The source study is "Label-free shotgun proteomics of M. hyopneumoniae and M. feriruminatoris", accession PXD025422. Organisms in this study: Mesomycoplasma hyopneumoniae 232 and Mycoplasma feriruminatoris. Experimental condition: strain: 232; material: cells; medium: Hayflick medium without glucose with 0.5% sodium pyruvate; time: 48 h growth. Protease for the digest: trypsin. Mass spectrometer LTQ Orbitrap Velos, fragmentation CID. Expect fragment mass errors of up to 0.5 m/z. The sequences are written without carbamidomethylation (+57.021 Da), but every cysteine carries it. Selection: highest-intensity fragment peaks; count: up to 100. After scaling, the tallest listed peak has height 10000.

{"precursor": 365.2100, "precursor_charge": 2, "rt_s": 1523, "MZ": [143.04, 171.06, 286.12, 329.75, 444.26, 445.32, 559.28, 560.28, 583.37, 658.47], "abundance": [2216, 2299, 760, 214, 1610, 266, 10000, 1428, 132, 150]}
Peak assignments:
559.28	y5
171.06	b2
143.04	a2
444.26	y4
560.28	y5 iso1
286.12	b3
445.32	y4 iso1
329.75	y6^2
583.37	b6
Best match: AVDPSIK
Confidence: confident
Next best: none in contention
Modifications: none; Chemical formula: C32H56N8O11; Monoisotopic mass: 728.4069 Da; Backbone bonds with an ion: 4 of 6